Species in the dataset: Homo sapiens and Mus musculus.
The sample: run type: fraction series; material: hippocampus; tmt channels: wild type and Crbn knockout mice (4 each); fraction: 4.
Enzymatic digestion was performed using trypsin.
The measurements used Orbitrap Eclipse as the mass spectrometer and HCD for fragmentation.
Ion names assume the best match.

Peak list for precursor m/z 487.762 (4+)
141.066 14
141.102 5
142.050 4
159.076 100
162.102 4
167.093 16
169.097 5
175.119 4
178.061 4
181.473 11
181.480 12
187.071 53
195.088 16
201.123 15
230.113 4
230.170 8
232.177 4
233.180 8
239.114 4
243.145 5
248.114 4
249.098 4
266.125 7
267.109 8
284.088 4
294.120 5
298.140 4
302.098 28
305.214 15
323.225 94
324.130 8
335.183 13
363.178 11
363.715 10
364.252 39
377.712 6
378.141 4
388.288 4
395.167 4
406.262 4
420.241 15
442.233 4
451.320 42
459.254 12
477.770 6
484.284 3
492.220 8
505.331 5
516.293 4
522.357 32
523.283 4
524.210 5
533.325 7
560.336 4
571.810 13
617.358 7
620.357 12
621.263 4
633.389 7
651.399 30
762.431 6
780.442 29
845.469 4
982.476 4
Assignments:
mz,ion
266.125,AGH internal
305.214,intact tag
324.130,GHE internal
363.178,PAGH internal
395.167,AGHE internal
420.241,b1
451.320,y1
459.254,y5++
492.220,PAGHE internal
505.331,y2-NH3
522.357,y2
523.283,y7++
571.810,y8++
621.263,PAGHEE internal
633.389,y3-H2O
651.399,y3
762.431,y4-H2O
780.442,y4
Proposed sequence: [TMTpro]-DADLSPAGHEEAK[TMTpro]
ID confidence: 99%
Calculated monoisotopic mass: 1947.0195 Da
Intensity explained: 30%
Cleavages seen: 8 of 12
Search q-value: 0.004
Order taken from the database: A2-S5, A7-G8